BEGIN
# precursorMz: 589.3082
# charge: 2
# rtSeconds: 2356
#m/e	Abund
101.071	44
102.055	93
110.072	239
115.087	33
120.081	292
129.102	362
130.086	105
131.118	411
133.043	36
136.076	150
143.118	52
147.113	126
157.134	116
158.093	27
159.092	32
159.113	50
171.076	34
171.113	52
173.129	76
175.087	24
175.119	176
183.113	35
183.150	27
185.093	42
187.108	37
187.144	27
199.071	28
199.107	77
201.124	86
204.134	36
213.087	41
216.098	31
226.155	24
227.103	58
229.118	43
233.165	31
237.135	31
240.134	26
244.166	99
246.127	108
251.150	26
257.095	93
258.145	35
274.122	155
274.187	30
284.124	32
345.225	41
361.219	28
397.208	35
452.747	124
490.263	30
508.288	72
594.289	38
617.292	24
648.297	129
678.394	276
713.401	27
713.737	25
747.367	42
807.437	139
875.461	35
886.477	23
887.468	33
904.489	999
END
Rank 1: LC(cam)PEGLYGIR (prob. 0.99)
Modified residues: carbamidomethylation on C2 | Elemental formula: C52H84N14O15S | Theoretical neutral mass: 1176.5961 Da | Intensity explained: 43% | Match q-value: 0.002 | Precursor neutral mass: 1176.602 Da
Annotation: 102.055 = imm. E, 133.043 = imm. C(cam), 136.076 = imm. Y, 158.093 = y(1)-NH3, 175.119 = y(1), 246.127 = a(2), 274.122 = b(2), 284.124 = internal-PEG, 345.225 = y(3), 397.208 = internal-PEGL, 452.747 = y(8)²⁺, 508.288 = y(4), 617.292 = internal-PEGLYG, 678.394 = y(6), 807.437 = y(7), 886.477 = y(8)-H2O, 887.468 = y(8)-NH3, 904.489 = y(8)

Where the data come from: Digested with trypsin. The peptides were measured on Q Exactive HF-X.